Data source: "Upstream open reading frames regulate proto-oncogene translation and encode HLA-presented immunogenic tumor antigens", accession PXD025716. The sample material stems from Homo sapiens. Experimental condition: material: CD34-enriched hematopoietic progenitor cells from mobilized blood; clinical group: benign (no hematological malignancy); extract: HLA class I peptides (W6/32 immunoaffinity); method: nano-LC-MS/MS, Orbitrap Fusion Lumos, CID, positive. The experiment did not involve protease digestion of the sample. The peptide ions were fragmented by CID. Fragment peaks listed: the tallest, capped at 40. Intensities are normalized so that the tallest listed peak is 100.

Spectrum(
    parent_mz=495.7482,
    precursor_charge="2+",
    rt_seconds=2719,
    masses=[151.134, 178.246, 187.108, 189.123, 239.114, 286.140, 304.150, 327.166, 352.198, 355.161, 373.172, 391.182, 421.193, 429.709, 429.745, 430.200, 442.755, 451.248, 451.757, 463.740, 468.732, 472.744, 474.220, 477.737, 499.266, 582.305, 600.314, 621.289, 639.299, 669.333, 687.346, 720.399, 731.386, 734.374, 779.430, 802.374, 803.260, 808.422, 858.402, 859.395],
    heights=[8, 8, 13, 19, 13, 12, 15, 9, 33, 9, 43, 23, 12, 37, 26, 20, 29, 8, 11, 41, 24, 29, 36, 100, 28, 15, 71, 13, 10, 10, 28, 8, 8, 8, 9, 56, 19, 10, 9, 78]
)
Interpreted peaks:
y2 189.123
y3 304.150
y4 391.182
y6 639.299
b2 239.114
b3 352.198
b4 499.266
b5 600.314
b6 687.346
b7 802.374
b8 859.395
b8^2 430.200
y3-18 286.140
y4-18 373.172
y5-18 474.220
y6-18 621.289
y7-18 734.374
b5-18 582.305
b6-18 669.333
b8-18^2 421.193
Peptide call: THIFTSDGL
Match confidence: very high, 99%
Formula: C44H67N11O15
Monoisotopic mass: 989.4818 Da
Bonds covered: 7 of 8
Organism: Homo sapiens
Measured neutral mass: 989.482 Da